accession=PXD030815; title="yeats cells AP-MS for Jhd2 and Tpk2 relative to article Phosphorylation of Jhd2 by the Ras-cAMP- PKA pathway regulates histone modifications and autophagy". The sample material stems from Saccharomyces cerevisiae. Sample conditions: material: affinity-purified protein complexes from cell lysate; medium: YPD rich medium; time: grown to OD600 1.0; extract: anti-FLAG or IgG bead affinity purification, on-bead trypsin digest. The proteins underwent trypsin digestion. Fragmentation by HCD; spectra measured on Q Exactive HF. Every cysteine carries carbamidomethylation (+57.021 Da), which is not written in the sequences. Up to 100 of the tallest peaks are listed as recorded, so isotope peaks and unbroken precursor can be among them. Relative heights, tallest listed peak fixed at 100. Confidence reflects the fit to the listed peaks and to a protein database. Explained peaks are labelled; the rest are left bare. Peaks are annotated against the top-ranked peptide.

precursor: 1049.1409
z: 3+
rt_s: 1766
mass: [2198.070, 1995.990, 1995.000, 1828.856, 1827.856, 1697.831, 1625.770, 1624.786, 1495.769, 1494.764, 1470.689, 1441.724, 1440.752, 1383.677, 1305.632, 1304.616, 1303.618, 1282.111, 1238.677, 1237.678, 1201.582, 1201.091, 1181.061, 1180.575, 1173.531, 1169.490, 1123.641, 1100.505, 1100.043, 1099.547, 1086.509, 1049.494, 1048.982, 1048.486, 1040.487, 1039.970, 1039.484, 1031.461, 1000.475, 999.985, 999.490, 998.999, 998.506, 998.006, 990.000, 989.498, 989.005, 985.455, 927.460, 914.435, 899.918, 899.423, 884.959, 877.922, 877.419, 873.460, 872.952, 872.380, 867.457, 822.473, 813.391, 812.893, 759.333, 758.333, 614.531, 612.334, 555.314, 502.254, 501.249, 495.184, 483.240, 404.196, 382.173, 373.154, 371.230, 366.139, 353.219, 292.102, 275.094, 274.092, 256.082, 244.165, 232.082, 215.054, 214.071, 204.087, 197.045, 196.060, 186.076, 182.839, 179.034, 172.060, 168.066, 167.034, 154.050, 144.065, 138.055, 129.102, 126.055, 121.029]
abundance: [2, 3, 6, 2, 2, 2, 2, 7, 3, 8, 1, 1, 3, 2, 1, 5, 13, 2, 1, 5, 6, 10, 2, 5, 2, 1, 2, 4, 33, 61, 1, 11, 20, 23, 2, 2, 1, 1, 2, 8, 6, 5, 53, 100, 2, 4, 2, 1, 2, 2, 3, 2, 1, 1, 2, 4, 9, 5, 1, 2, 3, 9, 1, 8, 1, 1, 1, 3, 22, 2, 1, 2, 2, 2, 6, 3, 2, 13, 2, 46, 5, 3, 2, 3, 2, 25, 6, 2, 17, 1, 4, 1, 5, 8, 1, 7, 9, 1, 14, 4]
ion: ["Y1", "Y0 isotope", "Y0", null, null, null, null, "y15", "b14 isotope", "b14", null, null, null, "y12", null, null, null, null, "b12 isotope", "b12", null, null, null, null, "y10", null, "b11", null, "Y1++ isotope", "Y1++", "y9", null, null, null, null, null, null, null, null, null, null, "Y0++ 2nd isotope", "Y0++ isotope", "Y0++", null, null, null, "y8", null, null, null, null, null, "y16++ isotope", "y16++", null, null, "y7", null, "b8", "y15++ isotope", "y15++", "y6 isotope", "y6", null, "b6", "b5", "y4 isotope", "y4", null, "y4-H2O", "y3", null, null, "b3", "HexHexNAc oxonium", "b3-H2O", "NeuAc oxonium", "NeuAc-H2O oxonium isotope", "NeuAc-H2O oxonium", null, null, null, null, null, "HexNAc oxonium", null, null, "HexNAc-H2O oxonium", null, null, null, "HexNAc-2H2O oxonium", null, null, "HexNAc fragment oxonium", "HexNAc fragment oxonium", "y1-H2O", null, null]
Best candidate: KLEPSGPISTINPCPPCK, carrying O-linked sugar of composition HexNAc2Hex1NeuAc2 (+1150.402 Da) at an undetermined site
ID confidence: 90%
Alternative assignments: nothing close